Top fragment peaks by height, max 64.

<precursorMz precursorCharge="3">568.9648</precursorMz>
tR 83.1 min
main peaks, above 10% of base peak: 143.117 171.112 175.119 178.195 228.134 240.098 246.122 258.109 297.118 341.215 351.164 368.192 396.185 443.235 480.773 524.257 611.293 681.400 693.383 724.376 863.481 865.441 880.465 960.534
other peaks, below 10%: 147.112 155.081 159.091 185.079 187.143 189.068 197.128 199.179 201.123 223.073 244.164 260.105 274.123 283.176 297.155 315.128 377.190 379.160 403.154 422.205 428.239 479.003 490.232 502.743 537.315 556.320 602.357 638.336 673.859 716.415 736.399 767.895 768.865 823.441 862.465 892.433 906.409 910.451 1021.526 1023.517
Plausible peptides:
- AVGMASDIPGLHLPGGGR (confidence 0.99)
Theoretical neutral mass: 1703.8777 Da | Precursor mass error: -3.0 ppm | Cleavages seen: 11 of 17 | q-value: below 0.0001 | Order not fixed by the main ion series: A1-V2, S6-D7, G10-L11, P14-G17
Peak identities:
a2	143.12
b2	171.11
y1	175.12
b3	228.13
internal GMA	260.11
y5	443.24
y10(2+)	480.77
y11(2+)	537.32
y6	556.32
y13(2+)	638.34
y14(2+)	673.86
y7	693.38
y16(2+)	767.90
y9	863.48
y10	960.53

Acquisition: Sampled organism(s): Homo sapiens. Recorded for this sample: material: retinal pigment epithelium, organelle-enriched fraction; clinical group: early AMD (Minnesota Grading System stage 2). Enzymatic digestion was performed using trypsin. Instrument used: Orbitrap Fusion Lumos.